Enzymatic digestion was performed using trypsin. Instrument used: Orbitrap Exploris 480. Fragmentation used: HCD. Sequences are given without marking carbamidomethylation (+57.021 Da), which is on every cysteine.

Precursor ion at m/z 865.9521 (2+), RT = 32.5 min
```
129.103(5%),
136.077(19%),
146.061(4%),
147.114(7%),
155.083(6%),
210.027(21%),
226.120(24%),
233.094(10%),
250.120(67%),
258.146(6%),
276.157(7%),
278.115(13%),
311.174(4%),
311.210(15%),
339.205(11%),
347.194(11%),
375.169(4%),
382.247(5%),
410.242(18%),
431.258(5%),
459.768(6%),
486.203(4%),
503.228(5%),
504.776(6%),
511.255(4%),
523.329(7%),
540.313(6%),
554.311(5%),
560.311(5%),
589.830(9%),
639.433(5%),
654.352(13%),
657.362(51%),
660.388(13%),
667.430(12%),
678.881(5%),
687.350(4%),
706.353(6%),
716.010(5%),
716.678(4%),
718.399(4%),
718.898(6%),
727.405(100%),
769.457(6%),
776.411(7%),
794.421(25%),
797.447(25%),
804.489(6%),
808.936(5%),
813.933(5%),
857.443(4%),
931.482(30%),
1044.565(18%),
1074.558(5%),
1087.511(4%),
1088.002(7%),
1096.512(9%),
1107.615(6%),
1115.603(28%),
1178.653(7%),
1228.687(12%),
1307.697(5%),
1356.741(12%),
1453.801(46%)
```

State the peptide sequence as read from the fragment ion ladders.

For precursor m/z 865.9521 and charge 2+: neutral mass 1729.890 Da.

y ladder from the C-terminus, baseline water + proton = 19.018:
y1 147.114: +128.096 = K
y2 276.157: +129.043 = E
y3 347.194: +71.037 = A
y5 560.311: +213.117 = a gap that may be G + R, or N + V (this step gives no order)
y6 657.362: +97.051 = P
y7 794.421: +137.059 = H
y8 931.482: +137.061 = H
y9 1044.565: +113.083 = L/I
y10 1115.603: +71.038 = A
y11 1228.687: +113.084 = L/I
y(n) 1356.741: +128.054 = a gap that may be Q, or A + G (this step gives no order)
y(n) 1453.801: +97.060 = P
From: last y ion; to: whole peptide (MH+); difference: 277.10 = a gap that may be N + Y (this step gives no order)

Series: b; read from: N-terminus; start: a proton (1.007):
b2 278.115: +277.108 = a gap that may be N + Y (this step gives no order)
b3 375.169: +97.054 = P
b(n) 503.228: +128.059 = a gap that may be Q, or A + G (this step gives no order)
b(n) 687.350: +184.122 = a gap that may be A + L/I (this step gives no order)
b(n) 1074.558: +387.208 = a gap that this step does not resolve

That gives <gap 277.108>P<gap 128.059>LALHHP<gap 213.117>AEK; these steps do not settle the rest. L = Leu or Ile.

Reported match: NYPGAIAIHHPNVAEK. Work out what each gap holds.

277.108 Da is NY, whose residues add up to 277.106.
128.059 Da is GA, whose residues add up to 128.059.
213.117 Da is NV, whose residues add up to 213.111.
The whole peptide comes to 1729.890 Da, against 1729.890 measured.

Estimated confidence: 99%
Fragment assignments: y1 (147.114); y2 (276.157); y3 (347.194); y5 (560.311); y6 (657.362); y7 (794.421); y8 (931.482); y9 (1044.565); y10 (1115.603); y11 (1228.687); y13 (1356.741); y13²⁺ (678.881); y14 (1453.801); y14²⁺ (727.405); y15²⁺ (808.936); b2 (278.115); b3 (375.169); b5 (503.228); b7 (687.350); b10 (1074.558); y1-H2O (129.103); y2-H2O (258.146); y7-H2O (776.411); y14-H2O²⁺ (718.399); b5-NH3 (486.203); a2 (250.120); precursor-NH3²⁺ (857.443); int PG (155.083); int PGA (226.120); int PNV (311.174); int PGAI (339.205); int PGAIA (410.242); int PNVAE (511.255); int PGAIAI (523.329); immonium Y (136.077); y14-H2O²⁺+i (718.898)